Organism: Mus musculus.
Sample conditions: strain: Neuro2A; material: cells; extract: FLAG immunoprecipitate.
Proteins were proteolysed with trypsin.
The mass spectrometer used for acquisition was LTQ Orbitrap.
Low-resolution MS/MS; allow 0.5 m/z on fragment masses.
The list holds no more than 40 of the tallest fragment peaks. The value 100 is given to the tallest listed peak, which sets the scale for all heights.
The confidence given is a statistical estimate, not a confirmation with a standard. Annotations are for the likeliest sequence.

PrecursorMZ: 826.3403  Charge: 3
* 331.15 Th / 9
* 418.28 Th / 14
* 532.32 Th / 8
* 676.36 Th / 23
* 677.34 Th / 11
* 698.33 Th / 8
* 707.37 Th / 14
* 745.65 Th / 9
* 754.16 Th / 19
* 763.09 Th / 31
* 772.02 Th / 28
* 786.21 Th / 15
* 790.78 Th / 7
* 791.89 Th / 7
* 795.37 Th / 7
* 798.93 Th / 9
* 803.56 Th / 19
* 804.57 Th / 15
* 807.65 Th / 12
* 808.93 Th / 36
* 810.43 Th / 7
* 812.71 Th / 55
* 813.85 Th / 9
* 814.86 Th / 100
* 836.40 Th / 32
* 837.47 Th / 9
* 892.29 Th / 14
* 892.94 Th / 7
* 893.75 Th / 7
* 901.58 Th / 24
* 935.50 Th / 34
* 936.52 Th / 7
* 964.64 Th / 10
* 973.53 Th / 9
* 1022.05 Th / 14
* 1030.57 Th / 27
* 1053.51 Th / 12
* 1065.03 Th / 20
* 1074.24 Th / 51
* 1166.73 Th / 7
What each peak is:
y3	331.15
y4	418.28
y5	532.32
y7	676.36
y8	836.40
y9	935.50
b7	810.43
b9	1053.51
b13^2	707.37
b14^2	772.02
b16^2	901.58
b18^2	973.53
b19^2	1030.57
b20^2	1074.24
b13-H2O^2	698.33
b14-H2O^2	763.09
b18-H2O^2	964.64
b20-H2O^2	1065.03
y17^2 or b16-H2O^2	892.29
y8 M+1	837.47
y9 M+1	936.52
Proposed sequence: (+57.02)-HTPNTSDNEGSDTEVC(+57.02)GSNSPSK
Estimated confidence: 0.20
Alternatives: H(+57.02)TPNTSDNEGSDTEVC(+57.02)GSNSPSK - 0.10